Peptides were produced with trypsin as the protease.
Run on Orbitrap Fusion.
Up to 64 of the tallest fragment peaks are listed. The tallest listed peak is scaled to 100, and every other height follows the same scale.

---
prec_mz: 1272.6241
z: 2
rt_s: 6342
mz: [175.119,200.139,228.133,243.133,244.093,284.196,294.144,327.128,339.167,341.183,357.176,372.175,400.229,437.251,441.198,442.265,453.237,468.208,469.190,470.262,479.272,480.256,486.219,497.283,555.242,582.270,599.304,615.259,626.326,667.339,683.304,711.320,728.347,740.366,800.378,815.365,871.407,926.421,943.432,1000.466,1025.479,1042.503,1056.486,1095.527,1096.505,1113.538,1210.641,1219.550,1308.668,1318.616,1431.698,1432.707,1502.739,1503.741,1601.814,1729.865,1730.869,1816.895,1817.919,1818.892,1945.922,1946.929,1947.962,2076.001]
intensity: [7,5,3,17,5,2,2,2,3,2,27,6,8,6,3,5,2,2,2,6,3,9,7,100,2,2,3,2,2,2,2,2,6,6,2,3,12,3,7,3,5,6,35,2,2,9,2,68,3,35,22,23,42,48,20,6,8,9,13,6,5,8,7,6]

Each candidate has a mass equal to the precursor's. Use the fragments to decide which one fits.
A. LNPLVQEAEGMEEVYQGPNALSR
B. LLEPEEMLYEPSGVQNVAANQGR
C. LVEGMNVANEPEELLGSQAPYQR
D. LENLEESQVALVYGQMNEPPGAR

Pick D, LENLEESQVALVYGQMNEPPGAR. Counting the matched b and y ions gives 2 for A, 2 for B, 2 for C and 23 for D.

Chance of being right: 99%
Ions assigned: 175.119: y_1; 200.139: internal NL-CO; 228.133: internal NL; 243.133: b_2; 244.093: internal EN; 284.196: internal VAL; 339.167: b_3-H2O; 357.176: b_3; 372.175: internal LEE; 400.229: y_4; 442.265: a_4; 453.237: b_4-NH3; 470.262: b_4; 480.256: y_5-NH3; 486.219: internal ENLE; 497.283: y_5; 582.270: b_5-NH3; 599.304: b_5; 626.326: y_6; 711.320: b_6-NH3; 728.347: b_6; 740.366: y_7; 871.407: y_8; 943.432: b_8; 1025.479: b_9-NH3; 1042.503: b_9; 1056.486: y_10; 1095.527: b_10-H2O; 1096.505: b_10-NH3; 1113.538: b_10; 1219.550: y_11; 1308.668: b_12-NH3; 1318.616: y_12; 1431.698: y_13; 1432.707: y_13 isotope; 1502.739: y_14; 1503.741: y_14 isotope; 1601.814: y_15; 1729.865: y_16; 1730.869: y_16 isotope; 1816.895: y_17; 1945.922: y_18; 1946.929: y_18 isotope